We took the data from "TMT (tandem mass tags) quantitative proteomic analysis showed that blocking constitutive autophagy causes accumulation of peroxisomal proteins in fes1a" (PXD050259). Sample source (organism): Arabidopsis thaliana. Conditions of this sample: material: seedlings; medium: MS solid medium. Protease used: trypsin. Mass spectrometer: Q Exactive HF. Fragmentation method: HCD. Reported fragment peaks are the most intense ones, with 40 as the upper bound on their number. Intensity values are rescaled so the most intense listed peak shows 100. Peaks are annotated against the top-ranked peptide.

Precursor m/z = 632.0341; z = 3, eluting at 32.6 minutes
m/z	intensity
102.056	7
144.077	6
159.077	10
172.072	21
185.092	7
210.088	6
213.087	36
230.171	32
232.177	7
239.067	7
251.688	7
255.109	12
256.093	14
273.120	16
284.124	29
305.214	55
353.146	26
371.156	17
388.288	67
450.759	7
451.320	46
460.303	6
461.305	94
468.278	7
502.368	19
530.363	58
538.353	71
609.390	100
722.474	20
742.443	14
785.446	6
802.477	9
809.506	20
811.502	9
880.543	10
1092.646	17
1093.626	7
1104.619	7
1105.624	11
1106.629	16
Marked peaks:
451.320  y1
538.353  y2
609.390  y3
722.474  y4
809.506  y5
880.543  y6
172.072  b2
273.120  b3
802.477  b5
255.109  b3-H2O
256.093  b3-NH3
353.146  b4-NH3
785.446  b5-NH3
144.077  a2
159.077  internal GT
185.092  internal PD-CO
213.087  internal PD
284.124  internal PDA
371.156  internal PDAS
502.368  internal PK(+304.21)-CO
530.363  internal PK(+304.21)
742.443  internal PK(+304.21)PD
305.214  intact tag
Putative peptide: NGTPK(+304.21)PDASIASK(+304.21)
Conf.: firm, 99%
Modified residues: a TMTpro tag on K5 and a TMTpro tag on K13
Chemical formula: C70[13C]14H142N18[15N]4O26
Observed mass: 1893.080 Da
Order not fixed by the main ion series: N1-G2, P4-K5, P6-D7